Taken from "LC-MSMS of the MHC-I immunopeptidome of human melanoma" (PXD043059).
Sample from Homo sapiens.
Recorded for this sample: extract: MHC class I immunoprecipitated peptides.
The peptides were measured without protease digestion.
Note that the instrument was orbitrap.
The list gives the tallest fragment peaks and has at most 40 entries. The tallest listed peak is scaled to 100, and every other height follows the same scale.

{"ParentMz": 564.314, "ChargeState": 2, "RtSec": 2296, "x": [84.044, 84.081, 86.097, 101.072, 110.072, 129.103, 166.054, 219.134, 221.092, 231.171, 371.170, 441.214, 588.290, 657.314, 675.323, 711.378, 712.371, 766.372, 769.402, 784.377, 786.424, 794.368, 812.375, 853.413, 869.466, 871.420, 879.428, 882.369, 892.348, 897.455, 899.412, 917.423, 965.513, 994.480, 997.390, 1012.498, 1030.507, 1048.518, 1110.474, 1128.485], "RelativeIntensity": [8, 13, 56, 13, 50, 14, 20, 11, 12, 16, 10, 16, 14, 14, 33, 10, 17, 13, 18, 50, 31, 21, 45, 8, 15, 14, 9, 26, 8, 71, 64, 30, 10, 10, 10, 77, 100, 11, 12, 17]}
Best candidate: LERQGQGQLV
Match probability: 90%
Elemental formula: C47H82N16O16; Calculated monoisotopic mass: 1126.6095 Da; Matched intensity: 21%; Source protein: DNA damage-binding protein 1 (DDB1, Q16531); Location: 367-376; Organism: Homo sapiens; Residues whose order the peaks leave open: L1-Q6, L9-V10
Peak annotations: 897.455: b8 | 86.097: imm L/I | 769.402: b7 | 712.371: b6 | 231.171: y2 | 101.072: imm Q | 879.428: b8-H2O | 84.044: imm E-H2O